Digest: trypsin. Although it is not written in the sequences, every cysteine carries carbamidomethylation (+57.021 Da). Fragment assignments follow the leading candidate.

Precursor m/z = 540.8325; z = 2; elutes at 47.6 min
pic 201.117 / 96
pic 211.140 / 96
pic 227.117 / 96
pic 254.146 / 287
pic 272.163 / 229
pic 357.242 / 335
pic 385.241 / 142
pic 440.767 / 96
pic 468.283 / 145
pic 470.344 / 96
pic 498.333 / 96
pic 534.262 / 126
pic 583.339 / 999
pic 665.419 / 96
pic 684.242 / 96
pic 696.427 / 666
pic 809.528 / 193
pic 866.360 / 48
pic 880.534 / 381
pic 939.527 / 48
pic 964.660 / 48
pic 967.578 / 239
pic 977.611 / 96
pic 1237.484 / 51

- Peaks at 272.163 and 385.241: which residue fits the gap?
  Between the peaks lies a gap of 113.078, matching leucine or isoleucine (L/I), for which the residue mass is 113.084.

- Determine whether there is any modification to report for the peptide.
  The answer is no.

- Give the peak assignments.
  357.242 y(3) +PLK, 583.339 y(5) +PE, 696.427 y(6) +L, 809.528 y(7) +L, 880.534 y(8) +A, 440.767 y(8)++, 967.578 y(9) +S, 201.117 b(2) +LS, 272.163 b(3) +A, 385.241 b(4) +L, 498.333 b(5) +L, 468.283 y(4)-H2O, 254.146 b(3)-H2O, 211.140 internal LP

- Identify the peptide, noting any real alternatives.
    LSALLPEPLK (confidence 0.99)